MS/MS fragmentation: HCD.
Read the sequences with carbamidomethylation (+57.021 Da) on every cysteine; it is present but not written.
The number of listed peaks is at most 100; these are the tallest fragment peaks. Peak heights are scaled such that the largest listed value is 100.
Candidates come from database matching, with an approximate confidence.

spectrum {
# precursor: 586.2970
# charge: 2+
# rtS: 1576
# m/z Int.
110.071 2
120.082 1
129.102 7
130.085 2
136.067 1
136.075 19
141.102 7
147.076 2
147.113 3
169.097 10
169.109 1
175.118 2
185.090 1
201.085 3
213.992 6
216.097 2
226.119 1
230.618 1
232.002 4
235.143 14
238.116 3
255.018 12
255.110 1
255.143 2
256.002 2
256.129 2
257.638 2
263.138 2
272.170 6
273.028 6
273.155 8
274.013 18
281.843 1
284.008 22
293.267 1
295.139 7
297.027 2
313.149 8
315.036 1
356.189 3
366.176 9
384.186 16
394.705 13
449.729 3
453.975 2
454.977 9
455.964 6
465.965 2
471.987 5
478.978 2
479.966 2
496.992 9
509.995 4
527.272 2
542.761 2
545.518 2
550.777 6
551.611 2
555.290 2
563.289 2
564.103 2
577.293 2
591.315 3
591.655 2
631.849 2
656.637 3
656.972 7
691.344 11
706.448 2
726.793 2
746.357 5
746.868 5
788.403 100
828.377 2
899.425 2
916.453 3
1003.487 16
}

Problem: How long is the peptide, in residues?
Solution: Residue count: 11.

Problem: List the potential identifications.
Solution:
#1 APSQPGAYQPR, probability 99%

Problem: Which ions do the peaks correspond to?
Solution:
136.075: imm. Y
141.102: a2
169.097: b2
175.118: y1
185.090: internal PS
216.097: internal SQ
226.119: internal QP
238.116: b3-H2O
255.143: y2-NH3
256.129: b3
272.170: y2
295.139: internal PSQ-H2O
313.149: internal PSQ
356.189: a4
366.176: b4-H2O
384.186: b4
394.705: y7²⁺
550.777: y10²⁺
563.289: y4
577.293: prec-H2O²⁺
691.344: y6
788.403: y7
899.425: y8-NH3
916.453: y8
1003.487: y9

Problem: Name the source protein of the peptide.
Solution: Protein TFG (TFG, Q92734), residues 350 to 360.

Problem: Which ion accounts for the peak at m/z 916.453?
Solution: At m/z 916.453 the ion is y8, which denotes the last 8 residues (QPGAYQPR), charge 1+.

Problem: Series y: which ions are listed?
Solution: y1, y2, y4, y6, y7, y8, y9 and y10.

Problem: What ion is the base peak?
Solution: m/z 788.403: y7, the last 7 residues (PGAYQPR), charge 1+.